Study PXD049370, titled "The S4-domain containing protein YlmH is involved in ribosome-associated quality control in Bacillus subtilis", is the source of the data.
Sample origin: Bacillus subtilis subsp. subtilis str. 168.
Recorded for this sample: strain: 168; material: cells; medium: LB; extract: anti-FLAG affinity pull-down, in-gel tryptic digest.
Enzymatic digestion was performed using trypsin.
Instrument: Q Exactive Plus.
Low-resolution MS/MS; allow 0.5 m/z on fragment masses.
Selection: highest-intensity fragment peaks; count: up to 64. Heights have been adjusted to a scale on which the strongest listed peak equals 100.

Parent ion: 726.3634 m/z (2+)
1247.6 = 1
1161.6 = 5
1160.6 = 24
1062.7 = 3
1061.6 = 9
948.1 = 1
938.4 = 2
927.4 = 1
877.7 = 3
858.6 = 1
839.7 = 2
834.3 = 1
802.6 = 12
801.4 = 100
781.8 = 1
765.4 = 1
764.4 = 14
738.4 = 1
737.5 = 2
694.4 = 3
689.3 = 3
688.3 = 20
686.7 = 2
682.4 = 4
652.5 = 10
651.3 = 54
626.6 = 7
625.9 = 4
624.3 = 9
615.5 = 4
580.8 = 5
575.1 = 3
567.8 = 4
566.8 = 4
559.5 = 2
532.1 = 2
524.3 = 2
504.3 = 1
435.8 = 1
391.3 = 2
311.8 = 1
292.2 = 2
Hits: {"ARQ[Deamidated]M[Oxidation]ALLPYVSGE": "95%"}
PTMs: deamidation on Q3 and oxidation on M4; Formula: C63H102N16O21S; Precursor error: -0.3 ppm; Backbone bonds with an ion: 6 of 12; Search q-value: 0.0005; Taxon: Bacillus subtilis; Residues whose order the peaks leave open: A1-M4, A5-L6, P8-Y9, G12-E13
Peaks accounted for: 292.2 [y3] | 391.3 [y4] | 504.3 [b4] | 580.8 [b10++] | 624.3 [b11++] | 651.3 [y6] | 652.5 [y6 isotope] | 688.3 [b6] | 689.3 [b6 isotope] | 764.4 [y7] | 765.4 [y7 isotope] | 801.4 [b7] | 802.6 [b7 isotope] | 1061.6 [b9] | 1062.7 [b9 isotope] | 1160.6 [b10] | 1161.6 [b10 isotope]